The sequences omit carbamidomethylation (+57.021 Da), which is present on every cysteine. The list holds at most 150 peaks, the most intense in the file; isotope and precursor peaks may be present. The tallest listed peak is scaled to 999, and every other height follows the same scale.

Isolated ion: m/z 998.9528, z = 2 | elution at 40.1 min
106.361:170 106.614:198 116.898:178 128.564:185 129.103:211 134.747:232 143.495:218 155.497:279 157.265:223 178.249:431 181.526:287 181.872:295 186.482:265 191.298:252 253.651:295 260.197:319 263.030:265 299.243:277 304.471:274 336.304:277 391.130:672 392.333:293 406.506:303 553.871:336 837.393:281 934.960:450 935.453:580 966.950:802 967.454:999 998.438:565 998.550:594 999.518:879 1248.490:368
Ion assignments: y1-H2O = 129.103, y2 = 260.197, b3 = 391.130, prec-CH4SO^2+ = 966.950, prec-CH4SO^2+ iso1 = 967.454, b10 = 1248.490
Best hit: M[Oxidation]DQLHAEYDELM[Oxidation]QTIK
Probability correct: 60%
Other contenders: another sequence or form (confidence 40%)
Measured neutral mass: 1995.891 Da

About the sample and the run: Species: Prevotella intermedia ATCC 25611 = DSM 20706. Conditions of this sample: strain: ATCC 25611. Proteins were digested with trypsin. Acquisition instrument: Orbitrap Fusion Lumos.